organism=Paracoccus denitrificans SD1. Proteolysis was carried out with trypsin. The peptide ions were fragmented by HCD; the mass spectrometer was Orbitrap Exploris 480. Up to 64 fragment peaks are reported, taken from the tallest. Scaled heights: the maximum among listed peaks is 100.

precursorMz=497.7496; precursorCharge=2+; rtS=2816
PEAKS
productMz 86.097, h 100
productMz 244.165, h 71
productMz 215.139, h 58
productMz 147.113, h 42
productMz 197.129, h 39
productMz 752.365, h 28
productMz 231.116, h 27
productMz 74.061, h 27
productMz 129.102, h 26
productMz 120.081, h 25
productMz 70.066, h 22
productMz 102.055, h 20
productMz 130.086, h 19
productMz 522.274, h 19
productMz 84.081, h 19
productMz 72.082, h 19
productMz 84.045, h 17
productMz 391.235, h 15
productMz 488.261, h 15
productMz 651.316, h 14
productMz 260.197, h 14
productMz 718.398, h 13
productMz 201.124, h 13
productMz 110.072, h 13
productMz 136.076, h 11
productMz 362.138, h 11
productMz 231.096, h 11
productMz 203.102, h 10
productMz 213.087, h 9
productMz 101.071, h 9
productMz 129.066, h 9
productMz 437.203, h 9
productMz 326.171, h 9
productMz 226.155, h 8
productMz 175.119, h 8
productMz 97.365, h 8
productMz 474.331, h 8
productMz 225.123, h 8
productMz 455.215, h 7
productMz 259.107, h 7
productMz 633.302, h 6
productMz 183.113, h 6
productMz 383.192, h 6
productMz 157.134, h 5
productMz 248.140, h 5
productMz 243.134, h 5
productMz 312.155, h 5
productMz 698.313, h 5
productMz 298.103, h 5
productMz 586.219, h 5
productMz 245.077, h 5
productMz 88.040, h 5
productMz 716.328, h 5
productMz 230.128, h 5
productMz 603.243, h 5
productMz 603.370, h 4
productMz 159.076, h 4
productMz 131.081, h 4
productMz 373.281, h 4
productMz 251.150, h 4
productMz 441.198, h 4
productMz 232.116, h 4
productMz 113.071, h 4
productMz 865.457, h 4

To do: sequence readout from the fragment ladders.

With m/z 497.7496 and charge 2+, the precursor has a neutral mass of 993.485 Da.

y-ion series, C-terminus onward, starting at 19.018 (water plus a proton):
y1 147.113: +128.095 = K
y2 244.165: +97.052 = P
y3 391.235: +147.070 = F
y4 522.274: +131.039 = M
y5 651.316: +129.042 = E
y6 752.365: +101.049 = T
Step from the final y ion to the whole peptide (MH+): 242.13 = possibly E + L/I, or K + N (order not shown)

Partial sequence: [242.13]TEMFPK.

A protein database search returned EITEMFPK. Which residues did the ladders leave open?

EI accounts for the 242.13 gap (calc. 242.127).
Whole peptide: calculated 993.484 Da, measured 993.485.

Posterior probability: 99%
Interpreted peaks: y1 at 147.113 | y2 at 244.165 | y3 at 391.235 | y4 at 522.274 | y5 at 651.316 | y6 at 752.365 | b2 at 243.134 | y1-H2O at 129.102 | y1-NH3 at 130.086 | y2-H2O at 226.155 | y5-H2O at 633.302 | b2-H2O at 225.123 | b3-H2O at 326.171 | b4-H2O at 455.215 | a1 at 102.055 | a2 at 215.139 | int TE-CO at 203.102 | int TE-H2O at 213.087 | int TE at 231.096 | int TEM at 362.138 | P immonium at 70.066 | T immonium at 74.061 | E-H2O immonium at 84.045 | K-NH3 immonium at 84.081 | L/I immonium at 86.097 | F immonium at 120.081